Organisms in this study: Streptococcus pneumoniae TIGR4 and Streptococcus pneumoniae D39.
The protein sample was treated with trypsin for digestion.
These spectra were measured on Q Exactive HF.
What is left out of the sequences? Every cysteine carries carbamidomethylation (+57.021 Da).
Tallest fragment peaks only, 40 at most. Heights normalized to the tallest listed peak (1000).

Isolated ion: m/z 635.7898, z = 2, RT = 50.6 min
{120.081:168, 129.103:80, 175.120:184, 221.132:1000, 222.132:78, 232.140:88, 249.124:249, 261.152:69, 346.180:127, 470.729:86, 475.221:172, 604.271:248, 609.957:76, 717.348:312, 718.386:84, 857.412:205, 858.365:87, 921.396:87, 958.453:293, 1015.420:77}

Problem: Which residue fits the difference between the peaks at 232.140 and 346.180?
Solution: The spacing comes out at 114.040. That corresponds to asparagine (N), residue mass 114.043.

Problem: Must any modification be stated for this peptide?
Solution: Yes. Reportable: oxidation on M5.

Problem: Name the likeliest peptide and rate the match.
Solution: {"TFTGM[Oxidation]LEENGR": 0.99}

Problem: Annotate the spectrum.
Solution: imm. F at 120.081; y1 at 175.120; a2 at 221.132; y2 at 232.140; b2 at 249.124; y3 at 346.180; y4 at 475.221; y5 at 604.271; y6 at 717.348; y8-CH4SO at 857.412; y8 at 921.396; y9-CH4SO at 958.453